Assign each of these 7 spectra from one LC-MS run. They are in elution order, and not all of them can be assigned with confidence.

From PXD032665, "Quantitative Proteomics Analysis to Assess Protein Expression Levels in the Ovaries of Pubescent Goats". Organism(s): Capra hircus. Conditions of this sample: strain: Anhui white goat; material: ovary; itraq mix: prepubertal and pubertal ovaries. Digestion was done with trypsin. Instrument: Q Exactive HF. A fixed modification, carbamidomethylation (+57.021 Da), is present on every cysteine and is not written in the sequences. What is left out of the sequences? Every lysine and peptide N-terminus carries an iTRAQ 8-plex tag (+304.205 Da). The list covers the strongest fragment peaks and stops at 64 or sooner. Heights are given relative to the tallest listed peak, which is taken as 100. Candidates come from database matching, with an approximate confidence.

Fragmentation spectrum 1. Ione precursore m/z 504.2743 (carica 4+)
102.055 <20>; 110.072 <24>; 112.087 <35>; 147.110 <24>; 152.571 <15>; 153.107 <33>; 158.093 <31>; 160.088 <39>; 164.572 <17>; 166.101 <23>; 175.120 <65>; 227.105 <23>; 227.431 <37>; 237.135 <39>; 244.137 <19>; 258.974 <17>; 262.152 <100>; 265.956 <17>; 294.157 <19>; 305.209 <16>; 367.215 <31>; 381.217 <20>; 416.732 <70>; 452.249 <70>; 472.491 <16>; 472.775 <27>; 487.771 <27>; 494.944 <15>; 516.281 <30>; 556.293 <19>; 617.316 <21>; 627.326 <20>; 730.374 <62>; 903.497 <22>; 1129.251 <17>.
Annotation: y(1) = 175.120, y(2) = 262.152, y(6) = 730.374, y(10)++ = 556.293, b(5)++ = 381.217, b(6)++ = 416.732, b(7) = 903.497, b(7)++ = 452.249, b(8)++ = 487.771, b(9)++ = 516.281, y(1)-NH3 = 158.093, int. PE = 227.105, immonium E = 102.055, immonium R-NH3 = 112.087
Proposed peptide: RDGGAAAAGPRPELESR (prob. 0.95)

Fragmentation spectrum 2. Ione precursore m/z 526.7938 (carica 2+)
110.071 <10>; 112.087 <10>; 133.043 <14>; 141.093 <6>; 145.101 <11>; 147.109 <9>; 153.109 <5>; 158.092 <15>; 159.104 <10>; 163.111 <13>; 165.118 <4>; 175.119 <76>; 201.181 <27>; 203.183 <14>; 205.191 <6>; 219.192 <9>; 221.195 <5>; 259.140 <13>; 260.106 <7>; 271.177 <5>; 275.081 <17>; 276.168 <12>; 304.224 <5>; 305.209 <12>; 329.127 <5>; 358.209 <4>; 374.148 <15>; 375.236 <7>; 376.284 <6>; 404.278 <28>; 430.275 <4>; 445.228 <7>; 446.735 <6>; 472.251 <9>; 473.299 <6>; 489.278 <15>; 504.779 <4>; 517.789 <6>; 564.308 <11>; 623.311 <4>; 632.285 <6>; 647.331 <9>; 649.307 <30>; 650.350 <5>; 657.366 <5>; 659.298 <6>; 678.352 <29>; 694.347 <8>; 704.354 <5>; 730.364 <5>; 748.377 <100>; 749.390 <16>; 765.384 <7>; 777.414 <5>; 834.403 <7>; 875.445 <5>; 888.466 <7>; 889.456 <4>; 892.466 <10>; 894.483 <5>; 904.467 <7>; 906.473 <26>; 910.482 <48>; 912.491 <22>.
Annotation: y(1) = 175.119, y(4) = 430.275, y(6) = 647.331, b(3) = 623.311, b(4) = 694.347, b(5) = 765.384, y(1)-NH3 = 158.092, y(2)-NH3 = 271.177, parent-H2O++ = 517.789, immonium R-NH3 = 112.087, immonium C(cam) = 133.043, whole tag = 305.209
Proposed peptide: TGCAALR (prob. 0.70)

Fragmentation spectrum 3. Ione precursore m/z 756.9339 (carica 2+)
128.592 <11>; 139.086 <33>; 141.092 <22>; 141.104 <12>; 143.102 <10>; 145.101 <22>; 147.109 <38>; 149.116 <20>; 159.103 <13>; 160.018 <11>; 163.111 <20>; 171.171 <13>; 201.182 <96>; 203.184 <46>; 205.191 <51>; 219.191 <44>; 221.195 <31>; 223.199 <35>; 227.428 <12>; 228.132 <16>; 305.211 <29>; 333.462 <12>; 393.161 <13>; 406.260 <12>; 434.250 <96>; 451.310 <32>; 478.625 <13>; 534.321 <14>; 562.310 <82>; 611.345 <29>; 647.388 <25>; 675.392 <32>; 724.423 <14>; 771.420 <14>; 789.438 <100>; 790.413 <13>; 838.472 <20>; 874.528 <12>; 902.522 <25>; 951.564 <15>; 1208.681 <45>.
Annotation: y(1) = 451.310, y(2) = 611.345, y(3) = 724.423, y(4) = 838.472, y(5) = 951.564, b(1) = 434.250, b(2) = 562.310, b(3) = 675.392, b(4) = 789.438, b(5) = 902.522, b(4)-H2O = 771.420, a(1) = 406.260, a(2) = 534.321, a(3) = 647.388, a(5) = 874.528, int. LN = 228.132, whole tag = 305.211
Proposed peptide: EQLNICK (prob. 0.90)

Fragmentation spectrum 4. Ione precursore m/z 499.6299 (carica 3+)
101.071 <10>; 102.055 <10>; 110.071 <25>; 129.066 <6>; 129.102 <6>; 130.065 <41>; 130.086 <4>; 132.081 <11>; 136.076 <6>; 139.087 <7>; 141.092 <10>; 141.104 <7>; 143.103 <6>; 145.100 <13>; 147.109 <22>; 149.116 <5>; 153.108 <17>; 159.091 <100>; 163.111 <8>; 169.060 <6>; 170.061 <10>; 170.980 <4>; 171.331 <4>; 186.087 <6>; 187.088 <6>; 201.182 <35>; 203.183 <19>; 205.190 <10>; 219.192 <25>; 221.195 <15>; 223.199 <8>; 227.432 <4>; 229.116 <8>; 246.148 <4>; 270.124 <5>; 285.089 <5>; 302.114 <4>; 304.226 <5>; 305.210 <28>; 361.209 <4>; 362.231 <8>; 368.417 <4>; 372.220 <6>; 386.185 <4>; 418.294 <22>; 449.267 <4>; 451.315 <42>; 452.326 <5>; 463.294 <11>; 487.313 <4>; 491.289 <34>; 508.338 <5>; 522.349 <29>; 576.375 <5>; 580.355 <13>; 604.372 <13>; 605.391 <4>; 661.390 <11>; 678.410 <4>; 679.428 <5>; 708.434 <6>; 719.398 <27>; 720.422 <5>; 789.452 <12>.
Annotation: y(1) = 451.315, y(2) = 522.349, y(3) = 708.434, b(1) = 491.289, b(2) = 604.372, b(3) = 661.390, b(4) = 789.452, a(1) = 463.294, a(2) = 576.375, immonium Q = 101.071, immonium W = 159.091, whole tag = 305.210
Proposed peptide: WLGQWAK (prob. 0.85)

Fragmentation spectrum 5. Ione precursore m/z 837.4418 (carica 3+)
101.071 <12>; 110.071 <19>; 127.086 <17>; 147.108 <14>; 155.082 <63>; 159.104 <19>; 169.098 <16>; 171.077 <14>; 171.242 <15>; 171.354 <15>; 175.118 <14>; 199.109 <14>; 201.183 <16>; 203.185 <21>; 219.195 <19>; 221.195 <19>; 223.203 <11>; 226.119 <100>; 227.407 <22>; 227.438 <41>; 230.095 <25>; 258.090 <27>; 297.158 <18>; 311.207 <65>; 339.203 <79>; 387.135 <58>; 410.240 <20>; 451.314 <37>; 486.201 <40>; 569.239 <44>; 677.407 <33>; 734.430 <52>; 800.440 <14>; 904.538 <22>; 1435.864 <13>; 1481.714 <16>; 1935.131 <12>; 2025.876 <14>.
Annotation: none
Proposed peptide: unknown

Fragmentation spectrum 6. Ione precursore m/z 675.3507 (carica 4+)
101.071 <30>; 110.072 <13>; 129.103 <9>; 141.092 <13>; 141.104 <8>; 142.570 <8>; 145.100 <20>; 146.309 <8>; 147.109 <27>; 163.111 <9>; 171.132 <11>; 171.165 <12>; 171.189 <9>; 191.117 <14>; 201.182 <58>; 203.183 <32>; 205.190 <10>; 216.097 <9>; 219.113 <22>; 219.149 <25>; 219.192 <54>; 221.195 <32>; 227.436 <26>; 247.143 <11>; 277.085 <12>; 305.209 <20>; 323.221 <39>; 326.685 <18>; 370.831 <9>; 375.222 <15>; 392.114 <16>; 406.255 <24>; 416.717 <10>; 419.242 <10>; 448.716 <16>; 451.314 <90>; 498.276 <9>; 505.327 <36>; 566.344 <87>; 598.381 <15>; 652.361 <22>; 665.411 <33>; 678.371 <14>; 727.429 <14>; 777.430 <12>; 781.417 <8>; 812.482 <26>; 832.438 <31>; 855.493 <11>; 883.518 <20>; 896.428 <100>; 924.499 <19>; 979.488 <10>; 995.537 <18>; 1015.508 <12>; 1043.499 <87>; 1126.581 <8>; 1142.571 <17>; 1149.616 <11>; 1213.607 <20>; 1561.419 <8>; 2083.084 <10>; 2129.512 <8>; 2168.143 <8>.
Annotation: none
Proposed peptide: none found

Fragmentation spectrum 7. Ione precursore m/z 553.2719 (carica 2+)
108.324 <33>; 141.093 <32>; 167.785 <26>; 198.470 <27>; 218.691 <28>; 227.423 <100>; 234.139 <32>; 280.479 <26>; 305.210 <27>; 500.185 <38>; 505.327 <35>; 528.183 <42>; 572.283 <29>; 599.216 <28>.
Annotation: none
Proposed peptide: no reliable match